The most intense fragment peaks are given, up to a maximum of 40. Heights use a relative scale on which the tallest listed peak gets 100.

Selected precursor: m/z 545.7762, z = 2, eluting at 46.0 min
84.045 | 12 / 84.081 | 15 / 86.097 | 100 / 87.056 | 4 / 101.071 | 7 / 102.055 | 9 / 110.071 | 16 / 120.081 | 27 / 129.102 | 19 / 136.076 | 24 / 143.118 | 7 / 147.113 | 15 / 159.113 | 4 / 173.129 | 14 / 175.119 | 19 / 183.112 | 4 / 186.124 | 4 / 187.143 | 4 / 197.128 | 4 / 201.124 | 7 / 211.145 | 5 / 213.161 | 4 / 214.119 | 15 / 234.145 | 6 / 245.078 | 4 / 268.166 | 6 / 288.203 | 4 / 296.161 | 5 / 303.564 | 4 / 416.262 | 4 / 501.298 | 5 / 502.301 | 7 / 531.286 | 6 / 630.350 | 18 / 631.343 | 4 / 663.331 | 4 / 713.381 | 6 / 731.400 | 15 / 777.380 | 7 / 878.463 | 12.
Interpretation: (ac)-ASIM(ox)EGPLSK (prob. 99%)
PTMs: acetylation on the N-terminus and oxidation on M4
Calculated mass: 1089.5376 Da
Precursor mass error: +0.2 ppm
Bond coverage: 5 of 9
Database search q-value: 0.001
Organism: Bos taurus
Residues the ladder does not order: A1-I3, G6-L8
Interpreted peaks:
84.045 | 12 imm E-18 / 84.081 | 15 imm K-17 / 86.097 | 100 imm L/I / 87.056 | 4 ? / 101.071 | 7 ? / 102.055 | 9 imm E / 110.071 | 16 ? / 120.081 | 27 ? / 129.102 | 19 y1-18 / 136.076 | 24 ? / 143.118 | 7 ? / 147.113 | 15 y1 / 159.113 | 4 ? / 173.129 | 14 ? / 175.119 | 19 ? / 183.112 | 4 ? / 186.124 | 4 ? / 187.143 | 4 ? / 197.128 | 4 ? / 201.124 | 7 ? / 211.145 | 5 ? / 213.161 | 4 ? / 214.119 | 15 ? / 234.145 | 6 y2 / 245.078 | 4 ? / 268.166 | 6 internal GPL / 288.203 | 4 ? / 296.161 | 5 b3-18 / 303.564 | 4 ? / 416.262 | 4 ? / 501.298 | 5 y5 / 502.301 | 7 ? / 531.286 | 6 ? / 630.350 | 18 y6 / 631.343 | 4 ? / 663.331 | 4 ? / 713.381 | 6 y7-64 / 731.400 | 15 ? / 777.380 | 7 y7 / 878.463 | 12 ?.

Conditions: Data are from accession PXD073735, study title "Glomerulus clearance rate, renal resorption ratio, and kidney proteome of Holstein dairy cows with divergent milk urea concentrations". The sample comes from Bos taurus. Recorded for this sample: strain: German Holstein; material: kidney cortex and medulla; medium: total mixed ration, 15% crude protein. Proteins were cut into peptides with trypsin. Instrument = Q Exactive HF.